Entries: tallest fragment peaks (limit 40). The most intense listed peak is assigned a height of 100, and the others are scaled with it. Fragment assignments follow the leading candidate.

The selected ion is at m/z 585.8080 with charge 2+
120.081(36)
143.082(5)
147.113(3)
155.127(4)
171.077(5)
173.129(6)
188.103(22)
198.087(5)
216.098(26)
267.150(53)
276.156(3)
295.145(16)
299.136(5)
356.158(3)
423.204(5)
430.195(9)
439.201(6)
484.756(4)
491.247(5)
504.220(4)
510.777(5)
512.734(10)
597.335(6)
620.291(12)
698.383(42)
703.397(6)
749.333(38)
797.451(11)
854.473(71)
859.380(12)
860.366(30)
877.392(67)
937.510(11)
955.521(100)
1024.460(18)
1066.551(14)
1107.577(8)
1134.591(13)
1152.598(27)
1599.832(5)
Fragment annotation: 155.13 y1 | 188.10 a2 | 198.09 b2-H2O | 216.10 b2 | 299.14 b3-H2O | 356.16 b4-H2O | 597.34 y5 | 698.38 y6 | 797.45 y7 | 854.47 y8 | 937.51 y9-H2O | 955.52 y9
Interpretation: NTTGVTEEALK[Label:13C(6)15N(2)]
Probability: 0.99
Could also be: none
Modified residues: a heavy SILAC label on K11 | Molecular formula: C42[13C]6H83N11[15N]2O20 | Theoretical neutral mass: 1169.6019 Da | Mass error: -0.4 ppm | Share of listed intensity explained: 42% | Bond coverage: 6 of 10 | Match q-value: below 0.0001 | Protein match: Spectrin alpha chain, non-erythrocytic 1 (SPTAN1, Q13813) | Taxon: Homo sapiens

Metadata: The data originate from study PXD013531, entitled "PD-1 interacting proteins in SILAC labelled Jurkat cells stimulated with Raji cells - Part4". The sample material stems from Homo sapiens. The sample: strain: Jurkat T cells with heavy-labelled Raji B cells; material: PD-1-OST affinity-purified complexes from cell lysate; extract: Strep-Tactin affinity purification. Digested with trypsin. MS/MS acquired on Orbitrap Fusion Lumos. Multiply charged fragments may be listed at their singly charged m/z, since the data were charge-deconvoluted.